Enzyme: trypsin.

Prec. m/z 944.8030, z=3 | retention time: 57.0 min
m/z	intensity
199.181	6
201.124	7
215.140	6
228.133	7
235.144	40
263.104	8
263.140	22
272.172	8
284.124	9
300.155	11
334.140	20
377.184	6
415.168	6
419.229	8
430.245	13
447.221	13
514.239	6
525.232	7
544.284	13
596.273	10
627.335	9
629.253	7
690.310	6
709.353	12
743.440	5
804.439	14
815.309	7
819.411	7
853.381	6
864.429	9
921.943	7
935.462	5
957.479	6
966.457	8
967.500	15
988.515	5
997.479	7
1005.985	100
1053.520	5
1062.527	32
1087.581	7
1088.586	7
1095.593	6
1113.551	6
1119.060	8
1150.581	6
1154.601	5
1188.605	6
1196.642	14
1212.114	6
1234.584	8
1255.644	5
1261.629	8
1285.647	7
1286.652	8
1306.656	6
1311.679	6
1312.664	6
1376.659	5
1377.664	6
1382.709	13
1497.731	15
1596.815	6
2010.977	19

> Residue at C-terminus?
Arginine (R).

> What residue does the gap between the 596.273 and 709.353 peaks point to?
Taking the difference yields 113.080, in agreement with leucine or isoleucine (L/I), residue mass 113.084.

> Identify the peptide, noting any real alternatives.
YVFDAIIPADMVDADTKYFINPTGR, probability 99%

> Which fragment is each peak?
y4 at 430.245; y5 +N at 544.284; y7 +FI at 804.439; y8 +Y at 967.500; y9 +K at 1095.593; y10 +T at 1196.642; y11 +D at 1311.679; y12 +A at 1382.709; y13 +D at 1497.731; y14 +V at 1596.815; y15++ +M at 864.429; y16++ +D at 921.943; y18 +PA at 2010.977; y18++ at 1005.985; y19++ +I at 1062.527; y20++ +I at 1119.060; y21++ +A at 1154.601; y22++ +D at 1212.114; y23++ +F at 1285.647; b2 +YV at 263.140; b4 +FD at 525.232; b5 +A at 596.273; b6 +I at 709.353; y18-NH3++ at 997.479; y19-H2O++ at 1053.520; a2 at 235.144; internal IN at 228.133; internal FD at 263.104; internal PAD at 284.124; internal DAI at 300.155; internal FDA at 334.140; internal PADM at 415.168; internal PADMV at 514.239

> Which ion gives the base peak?
m/z 1005.985 is assigned as y18++, that is, the last 18 residues (PADMVDADTKYFINPTGR), charge 2+.

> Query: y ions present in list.
y4, y5, y7, y8, y9, y10, y11, y12, y13, y14, y15, y16, y18, y19, y20, y21, y22 and y23.